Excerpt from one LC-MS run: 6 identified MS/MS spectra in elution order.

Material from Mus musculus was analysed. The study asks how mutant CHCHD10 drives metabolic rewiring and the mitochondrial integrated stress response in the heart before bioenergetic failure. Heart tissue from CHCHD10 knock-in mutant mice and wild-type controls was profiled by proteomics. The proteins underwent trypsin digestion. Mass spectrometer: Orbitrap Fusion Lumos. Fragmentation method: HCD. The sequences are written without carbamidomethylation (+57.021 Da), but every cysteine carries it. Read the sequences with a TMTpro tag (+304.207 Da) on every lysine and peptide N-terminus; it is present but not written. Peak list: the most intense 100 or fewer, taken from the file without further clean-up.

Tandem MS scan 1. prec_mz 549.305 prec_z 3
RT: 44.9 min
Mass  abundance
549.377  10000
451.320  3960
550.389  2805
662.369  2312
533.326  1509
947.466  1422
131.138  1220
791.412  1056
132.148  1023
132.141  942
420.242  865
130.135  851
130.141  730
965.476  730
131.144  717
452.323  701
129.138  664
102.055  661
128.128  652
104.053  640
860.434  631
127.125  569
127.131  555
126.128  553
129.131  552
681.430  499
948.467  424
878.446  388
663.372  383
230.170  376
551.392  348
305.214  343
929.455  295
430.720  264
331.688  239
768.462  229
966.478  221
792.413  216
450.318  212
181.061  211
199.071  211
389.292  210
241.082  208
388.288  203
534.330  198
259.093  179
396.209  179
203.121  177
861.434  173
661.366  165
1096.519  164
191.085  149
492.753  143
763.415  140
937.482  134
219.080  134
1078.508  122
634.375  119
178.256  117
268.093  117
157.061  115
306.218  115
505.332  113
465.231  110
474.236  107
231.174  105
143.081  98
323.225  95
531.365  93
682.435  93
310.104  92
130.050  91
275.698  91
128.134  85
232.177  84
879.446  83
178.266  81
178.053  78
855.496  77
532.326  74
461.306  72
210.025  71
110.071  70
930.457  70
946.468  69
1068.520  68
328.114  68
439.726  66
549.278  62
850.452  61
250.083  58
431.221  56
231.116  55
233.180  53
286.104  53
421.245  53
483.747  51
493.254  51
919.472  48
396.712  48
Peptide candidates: {"DIEESSMVK": "99%"}
Molecular formula: C58[13C]14H122N12[15N]4O24S
Explained intensity: 61%
Observed mass: 1644.893 Da
Fragment ions: 102.055 [imm E] | 104.053 [imm M] | 126.128 [reporter] | 127.125 [reporter] | 127.131 [reporter] | 128.128 [reporter] | 128.134 [reporter] | 129.131 [reporter] | 129.138 [reporter] | 130.135 [reporter] | 130.141 [reporter] | 131.138 [reporter] | 131.144 [reporter] | 132.141 [reporter] | 132.148 [reporter] | 191.085 [int. SM-CO] | 203.121 [int. MV-CO] | 219.080 [int. SM] | 231.116 [int. MV] | 241.082 [int. EE-H2O] | 259.093 [int. EE] | 275.698 [y2++] | 305.214 [cleaved tag] | 306.218 [cleaved tag isotope] | 420.242 [b1] | 421.245 [b1 isotope] | 451.320 [y1] | 452.323 [y1 isotope] | 505.332 [a2] | 533.326 [b2] | 534.330 [b2 isotope] | 634.375 [a3] | 662.369 [b3] | 663.372 [b3 isotope] | 681.430 [y3] | 682.435 [y3 isotope] | 763.415 [a4] | 768.462 [y4] | 791.412 [b4] | 792.413 [b4 isotope] | 850.452 [a5] | 855.496 [y5] | 860.434 [b5-H2O] | 861.434 [b5-H2O isotope] | 878.446 [b5] | 879.446 [b5 isotope] | 937.482 [a6] | 947.466 [b6-H2O] | 948.467 [b6-H2O isotope] | 965.476 [b6] | 966.478 [b6 isotope] | 1068.520 [a7] | 1078.508 [b7-H2O] | 1096.519 [b7]

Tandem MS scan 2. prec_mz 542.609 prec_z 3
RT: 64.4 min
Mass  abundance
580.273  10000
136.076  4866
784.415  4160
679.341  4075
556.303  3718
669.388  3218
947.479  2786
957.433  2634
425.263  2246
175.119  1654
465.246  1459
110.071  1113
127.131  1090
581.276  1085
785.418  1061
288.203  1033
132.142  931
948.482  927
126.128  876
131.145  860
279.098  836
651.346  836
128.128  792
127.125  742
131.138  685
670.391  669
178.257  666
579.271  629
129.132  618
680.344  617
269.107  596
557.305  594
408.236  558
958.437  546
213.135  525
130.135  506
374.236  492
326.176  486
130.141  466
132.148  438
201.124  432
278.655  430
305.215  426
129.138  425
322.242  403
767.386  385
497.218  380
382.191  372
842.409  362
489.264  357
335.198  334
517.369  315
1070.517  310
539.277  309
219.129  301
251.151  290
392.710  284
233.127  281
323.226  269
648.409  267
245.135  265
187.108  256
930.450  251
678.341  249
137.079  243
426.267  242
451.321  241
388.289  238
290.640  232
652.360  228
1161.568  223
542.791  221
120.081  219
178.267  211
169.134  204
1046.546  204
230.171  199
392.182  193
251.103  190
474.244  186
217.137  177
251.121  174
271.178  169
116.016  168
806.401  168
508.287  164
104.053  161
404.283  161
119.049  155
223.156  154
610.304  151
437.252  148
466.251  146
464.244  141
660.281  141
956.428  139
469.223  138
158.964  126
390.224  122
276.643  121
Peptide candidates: {"CDVYDIMHLR": "99%"}
Molecular formula: C64[13C]7H113N17[15N]2O20S2
Explained intensity: 88%
Observed mass: 1624.805 Da
Fragment ions: 104.053 [imm M] | 110.071 [imm H] | 126.128 [reporter] | 127.125 [reporter] | 127.131 [reporter] | 128.128 [reporter] | 129.132 [reporter] | 129.138 [reporter] | 130.135 [reporter] | 130.141 [reporter] | 131.138 [reporter] | 131.145 [reporter] | 132.142 [reporter] | 132.148 [reporter] | 136.076 [imm Y] | 137.079 [imm Y isotope] | 175.119 [y1] | 213.135 [y3++] | 217.137 [int. IM-CO] | 223.156 [int. HL-CO] | 245.135 [int. IM] | 251.103 [int. YD-CO] | 251.151 [int. HL] | 269.107 [int. MH] | 271.178 [y2-NH3] | 278.655 [y4++] | 279.098 [int. YD] | 288.203 [y2] | 305.215 [cleaved tag] | 335.198 [y5++] | 382.191 [int. IMH] | 392.182 [int. YDI] | 392.710 [y6++] | 408.236 [y3-NH3] | 425.263 [y3] | 426.267 [y3 isotope] | 437.252 [a1] | 465.246 [b1] | 466.251 [b1 isotope] | 474.244 [y7++] | 497.218 [int. DIMH] | 539.277 [y4-NH3] | 556.303 [y4] | 557.305 [y4 isotope] | 580.273 [b2] | 581.276 [b2 isotope] | 651.346 [a3] | 652.360 [y5-NH3] | 669.388 [y5] | 670.391 [y5 isotope] | 679.341 [b3] | 680.344 [b3 isotope] | 767.386 [y6-NH3] | 784.415 [y6] | 785.418 [y6 isotope] | 842.409 [b4] | 930.450 [y7-NH3] | 947.479 [y7] | 948.482 [y7 isotope] | 957.433 [b5] | 958.437 [b5 isotope] | 1046.546 [y8] | 1070.517 [b6] | 1161.568 [y9]

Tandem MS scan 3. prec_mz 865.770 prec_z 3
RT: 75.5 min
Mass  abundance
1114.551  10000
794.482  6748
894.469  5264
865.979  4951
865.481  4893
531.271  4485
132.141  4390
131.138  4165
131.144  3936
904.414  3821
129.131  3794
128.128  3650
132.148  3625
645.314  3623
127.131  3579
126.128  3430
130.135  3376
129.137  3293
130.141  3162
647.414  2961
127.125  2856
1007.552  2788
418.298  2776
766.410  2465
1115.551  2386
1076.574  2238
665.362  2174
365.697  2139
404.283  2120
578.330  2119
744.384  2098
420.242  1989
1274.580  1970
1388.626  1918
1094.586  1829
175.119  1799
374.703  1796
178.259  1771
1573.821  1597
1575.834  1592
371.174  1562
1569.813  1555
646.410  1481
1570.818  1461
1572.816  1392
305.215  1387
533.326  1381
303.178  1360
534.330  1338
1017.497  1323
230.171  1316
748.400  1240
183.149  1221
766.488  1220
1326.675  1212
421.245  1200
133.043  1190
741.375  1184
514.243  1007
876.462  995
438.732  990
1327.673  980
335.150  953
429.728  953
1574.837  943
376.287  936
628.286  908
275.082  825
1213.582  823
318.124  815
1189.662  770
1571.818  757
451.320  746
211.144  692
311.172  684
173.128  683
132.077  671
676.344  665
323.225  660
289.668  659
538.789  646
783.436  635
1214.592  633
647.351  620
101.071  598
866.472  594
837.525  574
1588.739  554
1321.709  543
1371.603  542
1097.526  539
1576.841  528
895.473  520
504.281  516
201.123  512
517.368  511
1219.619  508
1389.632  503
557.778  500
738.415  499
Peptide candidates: {"LCSTQLSLNCPLCVNPVCR": "99%"}
Molecular formula: C101[13C]7H184N30[15N]2O33S4
Explained intensity: 66%
Observed mass: 2594.288 Da
Fragment ions: 101.071 [imm Q] | 126.128 [reporter] | 127.125 [reporter] | 127.131 [reporter] | 128.128 [reporter] | 129.131 [reporter] | 129.137 [reporter] | 130.135 [reporter] | 130.141 [reporter] | 131.138 [reporter] | 131.144 [reporter] | 132.141 [reporter] | 132.148 [reporter] | 133.043 [imm C(cam)] | 173.128 [int. LS-CO] | 175.119 [y1] | 183.149 [int. PL-CO] | 201.123 [int. LS] | 211.144 [int. PL] | 275.082 [int. NC] | 305.215 [cleaved tag] | 311.172 [int. VNP] | 318.124 [y2-NH3] | 335.150 [y2] | 371.174 [int. CPL] | 418.298 [b1] | 514.243 [y4-NH3] | 531.271 [y4] | 557.778 [y9++] | 578.330 [b2] | 628.286 [y5-NH3] | 645.314 [y5] | 647.351 [b3-H2O] | 665.362 [b3] | 738.415 [a4] | 744.384 [y6] | 748.400 [b4-H2O] | 766.410 [b4] | 866.472 [a5] | 876.462 [b5-H2O] | 894.469 [b5] | 895.473 [b5 isotope] | 904.414 [y7] | 1007.552 [b6] | 1017.497 [y8] | 1076.574 [b7-H2O] | 1094.586 [b7] | 1097.526 [y9-NH3] | 1114.551 [y9] | 1115.551 [y9 isotope] | 1189.662 [b8-H2O] | 1274.580 [y10] | 1321.709 [b9] | 1371.603 [y11-NH3] | 1388.626 [y11] | 1389.632 [y11 isotope] | 1588.739 [y13]

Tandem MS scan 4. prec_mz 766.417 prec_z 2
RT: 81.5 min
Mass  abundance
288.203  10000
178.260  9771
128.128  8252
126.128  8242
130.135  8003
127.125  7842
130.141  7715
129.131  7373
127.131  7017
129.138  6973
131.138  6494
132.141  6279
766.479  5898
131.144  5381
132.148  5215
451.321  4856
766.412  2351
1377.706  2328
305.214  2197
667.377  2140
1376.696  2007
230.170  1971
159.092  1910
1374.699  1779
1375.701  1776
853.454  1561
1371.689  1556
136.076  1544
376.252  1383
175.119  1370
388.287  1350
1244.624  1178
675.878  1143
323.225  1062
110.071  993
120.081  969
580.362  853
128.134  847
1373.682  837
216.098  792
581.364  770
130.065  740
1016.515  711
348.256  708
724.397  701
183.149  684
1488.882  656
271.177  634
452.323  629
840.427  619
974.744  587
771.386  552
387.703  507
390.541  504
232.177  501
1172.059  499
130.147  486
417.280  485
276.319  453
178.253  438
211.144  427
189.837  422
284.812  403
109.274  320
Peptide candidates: {"AYQWYLDLR": "99%"}
Molecular formula: C67[13C]7H107N15[15N]2O18
Explained intensity: 69%
Observed mass: 1530.819 Da
Fragment ions: 126.128 [reporter] | 127.125 [reporter] | 127.131 [reporter] | 128.128 [reporter] | 128.134 [reporter] | 129.131 [reporter] | 129.138 [reporter] | 130.135 [reporter] | 130.141 [reporter] | 130.147 [reporter] | 131.138 [reporter] | 131.144 [reporter] | 132.141 [reporter] | 132.148 [reporter] | 136.076 [imm Y] | 159.092 [imm W] | 175.119 [y1] | 271.177 [y2-NH3] | 288.203 [y2] | 305.214 [cleaved tag] | 348.256 [a1] | 376.252 [b1] | 667.377 [b3] | 766.412 [precursor++] | 853.454 [b4] | 1016.515 [b5] | 1244.624 [b7]

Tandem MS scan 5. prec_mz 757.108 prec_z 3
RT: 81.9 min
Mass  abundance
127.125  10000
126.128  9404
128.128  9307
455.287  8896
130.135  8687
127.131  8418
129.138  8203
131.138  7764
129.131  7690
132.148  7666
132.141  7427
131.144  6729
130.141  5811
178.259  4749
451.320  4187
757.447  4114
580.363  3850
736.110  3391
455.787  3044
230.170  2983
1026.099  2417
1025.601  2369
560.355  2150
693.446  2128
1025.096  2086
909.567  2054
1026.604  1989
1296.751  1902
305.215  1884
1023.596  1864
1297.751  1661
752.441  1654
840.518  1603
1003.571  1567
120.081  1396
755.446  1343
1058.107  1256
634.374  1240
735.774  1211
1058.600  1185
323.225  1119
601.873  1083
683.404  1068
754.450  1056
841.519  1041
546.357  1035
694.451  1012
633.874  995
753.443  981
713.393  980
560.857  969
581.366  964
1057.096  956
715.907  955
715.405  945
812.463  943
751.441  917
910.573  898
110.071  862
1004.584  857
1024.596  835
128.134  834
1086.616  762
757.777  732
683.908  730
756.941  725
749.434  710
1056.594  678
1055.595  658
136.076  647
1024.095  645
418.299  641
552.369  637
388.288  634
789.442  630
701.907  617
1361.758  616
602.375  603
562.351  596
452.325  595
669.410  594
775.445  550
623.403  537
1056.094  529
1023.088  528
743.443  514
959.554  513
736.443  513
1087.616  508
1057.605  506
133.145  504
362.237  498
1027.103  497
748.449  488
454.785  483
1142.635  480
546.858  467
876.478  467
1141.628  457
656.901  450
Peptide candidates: {"GKDPLM(+15.99)YFIEK": "99%"}
Molecular formula: C87[13C]21H172N16[15N]6O27S
Explained intensity: 71%
Observed mass: 2268.302 Da
Fragment ions: 120.081 [imm F] | 126.128 [reporter] | 127.125 [reporter] | 127.131 [reporter] | 128.128 [reporter] | 128.134 [reporter] | 129.131 [reporter] | 129.138 [reporter] | 130.135 [reporter] | 130.141 [reporter] | 131.138 [reporter] | 131.144 [reporter] | 132.141 [reporter] | 132.148 [reporter] | 133.145 [reporter] | 136.076 [imm Y] | 305.215 [cleaved tag] | 362.237 [b1] | 451.320 [y1] | 452.325 [y1 isotope] | 455.287 [b3++] | 455.787 [b3++ isotope] | 560.355 [b5++] | 560.857 [b5++ isotope] | 562.351 [y2-H2O] | 580.363 [y2] | 581.366 [y2 isotope] | 633.874 [b6++] | 634.374 [b6++ isotope] | 693.446 [y3] | 694.451 [y3 isotope] | 715.405 [b7++] | 715.907 [b7++ isotope] | 735.774 [precursor-CH4SO+++] | 840.518 [y4] | 841.519 [y4 isotope] | 909.567 [b3] | 910.573 [b3 isotope] | 1003.571 [y5] | 1086.616 [y6-CH4SO] | 1087.616 [y6-CH4SO isotope] | 1296.751 [y8-CH4SO] | 1297.751 [y8-CH4SO isotope]

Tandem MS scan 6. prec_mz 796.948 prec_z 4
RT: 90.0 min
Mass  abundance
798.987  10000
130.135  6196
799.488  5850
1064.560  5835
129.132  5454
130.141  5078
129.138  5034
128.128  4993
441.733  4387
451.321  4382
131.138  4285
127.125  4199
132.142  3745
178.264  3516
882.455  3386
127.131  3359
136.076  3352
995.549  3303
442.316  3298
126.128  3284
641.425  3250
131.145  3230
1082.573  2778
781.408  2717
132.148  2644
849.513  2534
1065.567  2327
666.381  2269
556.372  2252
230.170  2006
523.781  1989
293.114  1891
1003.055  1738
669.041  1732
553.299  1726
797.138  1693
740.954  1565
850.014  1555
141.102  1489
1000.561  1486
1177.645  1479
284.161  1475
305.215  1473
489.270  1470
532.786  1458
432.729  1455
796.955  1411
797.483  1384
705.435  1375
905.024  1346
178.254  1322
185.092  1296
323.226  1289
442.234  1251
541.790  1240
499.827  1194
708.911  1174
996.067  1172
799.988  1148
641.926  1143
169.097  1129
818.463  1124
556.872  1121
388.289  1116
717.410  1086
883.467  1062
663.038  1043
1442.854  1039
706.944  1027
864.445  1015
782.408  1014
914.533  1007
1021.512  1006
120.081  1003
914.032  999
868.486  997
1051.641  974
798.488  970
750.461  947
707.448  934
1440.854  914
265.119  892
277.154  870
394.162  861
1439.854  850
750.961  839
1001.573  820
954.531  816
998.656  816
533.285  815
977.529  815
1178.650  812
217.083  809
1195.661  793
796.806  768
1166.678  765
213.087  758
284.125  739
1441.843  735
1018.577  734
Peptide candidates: {"M(+15.99)TLDTLSIYETPSMGLLDKK": "99%"}
Molecular formula: C123[13C]21H241N25[15N]6O43S2
Explained intensity: 71%
Observed mass: 3183.763 Da
Fragment ions: 126.128 [reporter] | 127.125 [reporter] | 127.131 [reporter] | 128.128 [reporter] | 129.132 [reporter] | 129.138 [reporter] | 130.135 [reporter] | 130.141 [reporter] | 131.138 [reporter] | 131.145 [reporter] | 132.142 [reporter] | 132.148 [reporter] | 136.076 [imm Y] | 185.092 [int. PS] | 217.083 [int. DT] | 265.119 [int. YE-CO] | 277.154 [int. IY] | 293.114 [int. YE] | 305.215 [cleaved tag] | 394.162 [int. YET] | 442.316 [y2++] | 451.321 [y1] | 499.827 [y3++] | 553.299 [b2] | 556.372 [y4++] | 556.872 [y4++ isotope] | 641.425 [y6++] | 641.926 [y6++ isotope] | 666.381 [b3] | 706.944 [y7++] | 707.448 [y7++ isotope] | 717.410 [b4-CH4SO] | 750.461 [y8++] | 750.961 [y8++ isotope] | 781.408 [b4] | 782.408 [b4 isotope] | 798.987 [y9++] | 799.488 [y9++ isotope] | 799.988 [y9++ 2nd isotope] | 818.463 [b5-CH4SO] | 849.513 [y10++] | 850.014 [y10++ isotope] | 864.445 [b5-H2O] | 882.455 [b5] | 905.024 [y11-H2O++] | 914.032 [y11++] | 914.533 [y11++ isotope] | 977.529 [b6-H2O] | 995.549 [b6] | 998.656 [y3] | 1018.577 [b7-CH4SO] | 1064.560 [b7-H2O] | 1065.567 [b7-H2O isotope] | 1082.573 [b7] | 1177.645 [b8-H2O] | 1178.650 [b8-H2O isotope] | 1195.661 [b8]